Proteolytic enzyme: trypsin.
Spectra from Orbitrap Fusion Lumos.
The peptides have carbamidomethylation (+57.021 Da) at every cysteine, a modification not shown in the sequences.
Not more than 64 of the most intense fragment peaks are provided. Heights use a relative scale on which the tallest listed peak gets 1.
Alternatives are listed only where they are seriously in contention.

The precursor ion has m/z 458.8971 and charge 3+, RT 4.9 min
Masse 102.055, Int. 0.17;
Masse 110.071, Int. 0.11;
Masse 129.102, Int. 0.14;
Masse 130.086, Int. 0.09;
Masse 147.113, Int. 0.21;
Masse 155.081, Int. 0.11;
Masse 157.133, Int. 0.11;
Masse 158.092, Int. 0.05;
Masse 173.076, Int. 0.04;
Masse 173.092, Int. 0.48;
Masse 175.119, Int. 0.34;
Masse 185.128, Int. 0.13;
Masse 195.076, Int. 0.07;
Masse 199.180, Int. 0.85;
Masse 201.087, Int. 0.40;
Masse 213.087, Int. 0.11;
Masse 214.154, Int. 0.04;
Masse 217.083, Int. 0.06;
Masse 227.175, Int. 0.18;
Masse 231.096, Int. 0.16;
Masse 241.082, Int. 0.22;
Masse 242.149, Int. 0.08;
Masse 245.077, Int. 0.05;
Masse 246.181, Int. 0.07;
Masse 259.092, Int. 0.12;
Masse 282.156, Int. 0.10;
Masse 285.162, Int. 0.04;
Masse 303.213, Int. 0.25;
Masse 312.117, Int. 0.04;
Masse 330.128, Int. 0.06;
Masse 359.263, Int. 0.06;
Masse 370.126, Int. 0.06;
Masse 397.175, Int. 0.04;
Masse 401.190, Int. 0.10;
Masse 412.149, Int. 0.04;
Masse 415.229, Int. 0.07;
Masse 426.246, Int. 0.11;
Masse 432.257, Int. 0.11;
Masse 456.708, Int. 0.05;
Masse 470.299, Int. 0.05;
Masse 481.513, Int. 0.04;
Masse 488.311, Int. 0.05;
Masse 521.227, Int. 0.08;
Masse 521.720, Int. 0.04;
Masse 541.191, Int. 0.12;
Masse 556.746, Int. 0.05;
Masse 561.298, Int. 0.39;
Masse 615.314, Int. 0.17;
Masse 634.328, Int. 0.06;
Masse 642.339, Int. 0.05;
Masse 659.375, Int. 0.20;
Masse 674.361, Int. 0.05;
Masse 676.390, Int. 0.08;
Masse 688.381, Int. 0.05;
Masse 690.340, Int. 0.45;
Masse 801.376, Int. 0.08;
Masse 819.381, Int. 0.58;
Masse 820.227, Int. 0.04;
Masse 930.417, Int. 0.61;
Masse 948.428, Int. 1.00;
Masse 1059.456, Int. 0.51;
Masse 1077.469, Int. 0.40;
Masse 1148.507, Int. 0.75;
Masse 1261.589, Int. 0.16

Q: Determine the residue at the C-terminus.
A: R = arginine.

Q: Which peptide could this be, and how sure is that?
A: LLAEEEEEEKR 99%

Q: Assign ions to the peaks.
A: 948.43 -> y7 | 199.18 -> a2 | 1148.51 -> y9 | 930.42 -> y7-H2O | 819.38 -> y6 | 1059.46 -> y8-H2O | 173.09 -> AE-CO internal | 690.34 -> y5 | 1077.47 -> y8 | 201.09 -> AE internal | 561.30 -> y4 | 175.12 -> y1 | 303.21 -> y2 | 241.08 -> EE-H2O internal | 227.18 -> b2 | 102.06 -> imm E | 1261.59 -> y10 | 231.10 -> EE-CO internal | 185.13 -> LA internal | 259.09 -> EE internal | 157.13 -> LA-CO internal | 432.26 -> y3 | 401.19 -> y6-H2O++ | 801.38 -> y6-H2O | 415.23 -> y3-NH3 | 330.13 -> AEE internal | 158.09 -> y1-NH3 | 312.12 -> AEE-H2O internal

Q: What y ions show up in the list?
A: y1, y2, y3, y4, y5, y6, y7, y8, y9 and y10.

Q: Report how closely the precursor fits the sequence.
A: The computed m/z is 458.8964; the error is therefore +1.5 ppm.

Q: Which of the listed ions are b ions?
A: b2.